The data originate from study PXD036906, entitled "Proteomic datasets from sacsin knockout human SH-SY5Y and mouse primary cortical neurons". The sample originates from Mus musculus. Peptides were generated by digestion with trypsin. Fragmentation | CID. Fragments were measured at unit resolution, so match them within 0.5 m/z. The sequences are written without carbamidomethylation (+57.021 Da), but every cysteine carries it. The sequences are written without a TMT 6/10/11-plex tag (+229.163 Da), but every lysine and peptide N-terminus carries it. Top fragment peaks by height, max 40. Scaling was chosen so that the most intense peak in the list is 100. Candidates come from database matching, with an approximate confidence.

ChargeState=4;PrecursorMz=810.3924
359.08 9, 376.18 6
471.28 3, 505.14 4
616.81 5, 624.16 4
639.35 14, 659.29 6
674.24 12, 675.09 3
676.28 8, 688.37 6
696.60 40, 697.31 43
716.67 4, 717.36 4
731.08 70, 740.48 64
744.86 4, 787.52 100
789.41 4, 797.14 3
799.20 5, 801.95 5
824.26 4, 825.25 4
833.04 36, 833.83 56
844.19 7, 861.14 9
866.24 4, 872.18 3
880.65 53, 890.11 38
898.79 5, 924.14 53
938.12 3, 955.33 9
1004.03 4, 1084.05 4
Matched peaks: 376.18 -> y1 +K | 505.14 -> y2 +E | 676.28 -> y4 +GN | 639.35 -> y9++ | 740.48 -> y11++ +SD | 833.83 -> y12++ +W | 890.11 -> y13++ +L | 1004.03 -> y15++ +DI | 1084.05 -> y16++ +C | 359.08 -> b1 +E | 624.16 -> b4 +PPA | 844.19 -> b6 +YG | 674.24 -> b10++ | 787.52 -> b12++ +IL | 880.65 -> b13++ +W | 924.14 -> b14++ +S | 659.29 -> y4-NH3
First choice: EPPAYGPMCDILWSDPLEDFGNEK, confident
Monoisotopic mass: 3237.5404 Da | Matched intensity: 62% | Bond coverage: 14 of 23 | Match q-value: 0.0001 | Protein: Protein phosphatase 3 catalytic subunit alpha (Ppp3ca, P63328) | Location: 220-243 | Organism: Mus musculus | Neutral mass: 3237.540 Da | Stretches of unproven order: P2-A4, Y5-G6, P7-M8, P16-F20, G21-N22